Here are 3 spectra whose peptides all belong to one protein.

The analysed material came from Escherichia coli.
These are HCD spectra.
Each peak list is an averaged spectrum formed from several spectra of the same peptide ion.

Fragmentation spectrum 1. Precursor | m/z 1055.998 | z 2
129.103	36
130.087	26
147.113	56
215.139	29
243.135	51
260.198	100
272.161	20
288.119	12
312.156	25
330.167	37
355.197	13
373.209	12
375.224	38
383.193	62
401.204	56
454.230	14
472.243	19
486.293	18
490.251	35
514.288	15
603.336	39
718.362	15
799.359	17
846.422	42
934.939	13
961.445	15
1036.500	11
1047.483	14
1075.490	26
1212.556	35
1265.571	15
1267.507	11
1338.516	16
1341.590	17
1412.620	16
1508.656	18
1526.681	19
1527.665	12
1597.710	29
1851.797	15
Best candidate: LESAIANAEHNDGADIDDLK, 99%
What each peak is: 147.11 y1, 260.20 y2, 375.22 y3, 490.25 y4, 603.34 y5, 718.36 y6, 846.42 y8, 961.45 y9, 1075.49 y10, 1212.56 y11, 1341.59 y12, 1412.62 y13, 1526.68 y14, 1597.71 y15, 799.36 y15^2, 934.94 y18^2, 243.14 b2, 330.17 b3, 401.20 b4, 514.29 b5, 1036.50 b10, 1265.57 b12, 1508.66 b15, 1851.80 b18, 129.10 y1-H2O, 130.09 y1-NH3, 472.24 y4-H2O, 312.16 b3-H2O, 383.19 b4-H2O, 215.14 a2, 373.21 a4, 486.29 a5, 1047.48 precursor-NH3^2, 272.16 internal-SAI, 288.12 internal-ESA, 1527.67 y14+i

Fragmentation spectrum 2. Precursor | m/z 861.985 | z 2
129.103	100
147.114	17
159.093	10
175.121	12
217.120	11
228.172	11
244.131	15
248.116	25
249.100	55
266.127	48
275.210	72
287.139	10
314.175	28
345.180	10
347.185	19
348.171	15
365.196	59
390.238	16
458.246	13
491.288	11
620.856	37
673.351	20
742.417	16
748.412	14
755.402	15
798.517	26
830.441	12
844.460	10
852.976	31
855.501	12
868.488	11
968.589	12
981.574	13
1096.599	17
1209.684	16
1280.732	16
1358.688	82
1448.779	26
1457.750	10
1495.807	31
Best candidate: KVSQALDILTYTN[+0.9840]KK, 99%
What each peak is: 147.11 y1, 275.21 y2, 390.24 y3, 491.29 y4, 755.40 y6, 868.49 y7, 981.57 y8, 1096.60 y9, 1209.68 y10, 1280.73 y11, 1495.81 y13, 748.41 y13^2, 228.17 b2, 742.42 b7, 855.50 b8, 968.59 b9, 1448.78 b13, 129.10 y1-H2O, 287.14 internal-SQA, 345.18 internal-TN[+0.9840]K

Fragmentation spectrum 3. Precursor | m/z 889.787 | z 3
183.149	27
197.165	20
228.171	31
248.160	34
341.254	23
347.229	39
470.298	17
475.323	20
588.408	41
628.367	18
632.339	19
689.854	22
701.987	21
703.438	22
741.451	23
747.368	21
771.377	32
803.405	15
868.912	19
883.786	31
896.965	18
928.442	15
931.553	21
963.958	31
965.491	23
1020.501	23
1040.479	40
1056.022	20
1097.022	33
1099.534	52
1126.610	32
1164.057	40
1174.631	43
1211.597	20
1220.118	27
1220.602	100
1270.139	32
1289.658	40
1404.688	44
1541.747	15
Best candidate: KVLESAIANAEHN[+0.9840]DGADIDDLKVTK, 99%
What each peak is: 248.16 y2, 347.23 y3, 475.32 y4, 588.41 y5, 703.44 y6, 931.55 y8, 1174.63 y11, 1289.66 y12, 1404.69 y13, 1541.75 y14, 771.38 y14^2, 928.44 y17^2, 963.96 y18^2, 1020.50 y19^2, 1056.02 y20^2, 1099.53 y21^2, 1164.06 y22^2, 1220.60 y23^2, 1270.14 y24^2, 228.17 b2, 341.25 b3, 470.30 b4, 628.37 b6, 741.45 b7, 1126.61 b11, 632.34 b12^2, 689.85 b13^2, 747.37 b14^2, 868.91 b17^2, 1040.48 b20^2, 1097.02 b21^2, 1211.60 y23-H2O^2, 883.79 precursor-H2O^3

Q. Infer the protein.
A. Large ribosomal subunit protein uL22 (rplV, P61175).

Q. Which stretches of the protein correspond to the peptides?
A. KVSQALDILTYTNKK (28-42), KVLESAIANAEHNDGADIDDLKVTK (49-73), LESAIANAEHNDGADIDDLK (51-70).

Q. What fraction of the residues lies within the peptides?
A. They cover 40 of 110 residues (36%).